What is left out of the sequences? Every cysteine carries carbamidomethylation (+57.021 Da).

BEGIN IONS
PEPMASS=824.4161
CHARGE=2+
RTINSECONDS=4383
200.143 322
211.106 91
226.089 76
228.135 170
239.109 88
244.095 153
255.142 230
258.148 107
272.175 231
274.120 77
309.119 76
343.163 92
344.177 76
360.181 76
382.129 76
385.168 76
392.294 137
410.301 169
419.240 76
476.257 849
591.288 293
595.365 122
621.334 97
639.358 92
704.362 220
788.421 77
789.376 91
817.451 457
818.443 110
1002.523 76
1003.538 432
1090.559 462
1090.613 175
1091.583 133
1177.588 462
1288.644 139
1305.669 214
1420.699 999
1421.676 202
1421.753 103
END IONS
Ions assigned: {"y2": 272.18, "y3": 419.24, "y4": 476.26, "y5": 591.29, "y6": 704.36, "y7": 817.45, "y8": 1003.54, "y9": 1090.56, "y10": 1177.59, "y11": 1305.67, "y12": 1420.70, "b2": 228.14, "b3": 343.16, "y2-NH3": 255.14, "y11-NH3": 1288.64, "b2-NH3": 211.11, "a2": 200.14, "int(SW)": 274.12}
ID: NIDQSSWLLDGFPR
Conf.: 90%
Formula: C74H110N20O23 | Precursor error: +7.5 ppm | Bonds covered: 11 of 13 | Order taken from the database: N1-I2, P13-R14

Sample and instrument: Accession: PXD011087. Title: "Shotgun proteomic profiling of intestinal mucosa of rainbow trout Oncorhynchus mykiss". Species: Oncorhynchus mykiss. Sample details: material: posterior intestinal mucosa; treatment: Yersinia ruckeri biotype 2 (A7959-11) bath exposure; time: 3 days post exposure; extract: FASP tryptic digest. Digestion was done with trypsin. Mass spectrometer: TripleTOF 5600.